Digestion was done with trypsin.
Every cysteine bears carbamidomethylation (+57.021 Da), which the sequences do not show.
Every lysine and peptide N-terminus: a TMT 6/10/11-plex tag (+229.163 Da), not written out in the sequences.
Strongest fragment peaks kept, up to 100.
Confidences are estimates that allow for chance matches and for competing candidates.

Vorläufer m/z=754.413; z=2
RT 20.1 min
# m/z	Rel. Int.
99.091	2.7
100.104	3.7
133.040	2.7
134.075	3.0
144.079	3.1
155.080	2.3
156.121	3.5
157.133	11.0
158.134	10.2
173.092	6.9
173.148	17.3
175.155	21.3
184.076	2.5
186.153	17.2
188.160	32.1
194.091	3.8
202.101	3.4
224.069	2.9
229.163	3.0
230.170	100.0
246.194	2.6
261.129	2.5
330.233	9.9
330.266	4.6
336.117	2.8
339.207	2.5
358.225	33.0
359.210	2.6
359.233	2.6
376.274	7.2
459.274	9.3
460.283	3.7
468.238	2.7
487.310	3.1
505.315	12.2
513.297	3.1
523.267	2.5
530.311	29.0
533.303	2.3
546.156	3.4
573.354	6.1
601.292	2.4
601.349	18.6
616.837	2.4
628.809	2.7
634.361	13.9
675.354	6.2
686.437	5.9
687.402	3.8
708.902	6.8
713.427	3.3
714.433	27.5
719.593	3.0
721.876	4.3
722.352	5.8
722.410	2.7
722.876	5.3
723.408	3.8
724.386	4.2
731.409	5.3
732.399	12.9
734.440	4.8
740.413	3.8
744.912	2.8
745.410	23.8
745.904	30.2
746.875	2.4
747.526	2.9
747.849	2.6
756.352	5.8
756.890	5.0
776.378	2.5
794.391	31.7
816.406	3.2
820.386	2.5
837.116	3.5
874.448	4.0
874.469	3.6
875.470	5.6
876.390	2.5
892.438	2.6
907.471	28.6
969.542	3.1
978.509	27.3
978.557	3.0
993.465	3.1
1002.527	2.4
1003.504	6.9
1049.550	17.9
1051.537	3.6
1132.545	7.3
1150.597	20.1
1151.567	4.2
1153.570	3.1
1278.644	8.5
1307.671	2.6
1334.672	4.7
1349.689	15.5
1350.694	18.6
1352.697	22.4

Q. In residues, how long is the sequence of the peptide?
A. 9 residues in total.

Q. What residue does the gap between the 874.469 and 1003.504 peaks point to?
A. Gap 129.035: glutamate (E), residue mass 129.043.

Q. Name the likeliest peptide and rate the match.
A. QTAALCEEK
Chance of being right: 99%

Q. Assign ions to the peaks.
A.
155.080: TA-H2O internal
173.092: TA internal
230.170: whole tag
330.233: a1
358.225: b1
376.274: y1
459.274: b2
487.310: y2-H2O
505.315: y2
530.311: b3
573.354: a4
601.349: b4
634.361: y3
686.437: a5
714.433: b5
745.410: precursor-H2O++
745.904: precursor-NH3++
776.378: y4-H2O
794.391: y4
874.469: b6
907.471: y5
978.509: y6
1003.504: b7
1049.550: y7
1132.545: b8
1150.597: y8